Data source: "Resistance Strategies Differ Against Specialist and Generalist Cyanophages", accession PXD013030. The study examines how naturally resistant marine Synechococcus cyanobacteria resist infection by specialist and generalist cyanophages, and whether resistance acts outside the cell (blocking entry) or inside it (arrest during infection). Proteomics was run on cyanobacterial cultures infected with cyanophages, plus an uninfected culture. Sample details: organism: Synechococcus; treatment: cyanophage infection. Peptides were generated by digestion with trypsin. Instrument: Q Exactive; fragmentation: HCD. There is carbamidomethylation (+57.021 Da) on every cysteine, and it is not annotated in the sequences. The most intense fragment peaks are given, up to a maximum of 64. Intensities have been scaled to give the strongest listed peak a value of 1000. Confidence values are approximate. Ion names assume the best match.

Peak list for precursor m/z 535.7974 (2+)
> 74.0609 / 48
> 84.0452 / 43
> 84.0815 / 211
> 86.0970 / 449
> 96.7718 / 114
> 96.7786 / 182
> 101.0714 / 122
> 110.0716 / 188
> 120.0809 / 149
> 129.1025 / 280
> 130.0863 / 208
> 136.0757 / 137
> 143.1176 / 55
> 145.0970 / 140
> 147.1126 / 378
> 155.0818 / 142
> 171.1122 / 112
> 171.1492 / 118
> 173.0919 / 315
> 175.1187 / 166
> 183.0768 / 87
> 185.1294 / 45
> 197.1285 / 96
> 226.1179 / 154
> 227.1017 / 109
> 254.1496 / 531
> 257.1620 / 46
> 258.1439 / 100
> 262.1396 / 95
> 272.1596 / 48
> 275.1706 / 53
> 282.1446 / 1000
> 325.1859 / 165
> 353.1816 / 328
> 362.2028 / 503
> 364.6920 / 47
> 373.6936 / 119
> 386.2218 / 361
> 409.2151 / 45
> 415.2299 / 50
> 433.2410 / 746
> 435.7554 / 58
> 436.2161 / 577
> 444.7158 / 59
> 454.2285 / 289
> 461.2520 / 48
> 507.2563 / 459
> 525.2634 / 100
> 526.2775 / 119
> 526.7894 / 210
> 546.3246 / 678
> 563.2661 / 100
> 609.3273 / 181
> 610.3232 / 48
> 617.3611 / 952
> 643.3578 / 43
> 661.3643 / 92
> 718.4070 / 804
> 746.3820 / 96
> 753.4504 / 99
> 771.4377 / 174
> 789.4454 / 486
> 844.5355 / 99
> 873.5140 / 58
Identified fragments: y1 = 147.1126, y2 = 275.1706, y3 = 362.2028, y4 = 433.2410, y5 = 546.3246, y6 = 617.3611, y7 = 718.4070, y8 = 789.4454, b2 = 183.0768, b3 = 282.1446, b4 = 353.1816, b5 = 454.2285, b6 = 525.2634, y1-H2O = 129.1025, y1-NH3 = 130.0863, y2-H2O = 257.1620, y2-NH3 = 258.1439, y4-H2O = 415.2299, y8-H2O = 771.4377, y8-H2O^2 = 386.2218, y9-H2O^2 = 435.7554, b5-H2O = 436.2161, b6-H2O = 507.2563, a1 = 84.0452, a2 = 155.0818, a3 = 254.1496, a4 = 325.1859, p-H2O^2 = 526.7894, int(AV-CO) = 143.1176, int(AT-CO) = 145.0970, int(AV) = 171.1122, int(AT) = 173.0919, int(AI) = 185.1294, int(VAT) = 272.1596, Imm-T = 74.0609, Imm-K-NH3 = 84.0815, Imm-L/I = 86.0970, Imm-Q = 101.0714
Suggested sequence: (-17.03)-QAVATAIASQK (0.99)
Mods: cyclisation to pyroglutamate on the N-terminus
Calculated mass: 1069.5768 Da
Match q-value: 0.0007
Neutral mass: 1069.580 Da
Order not shown by the fragments: Q1-A2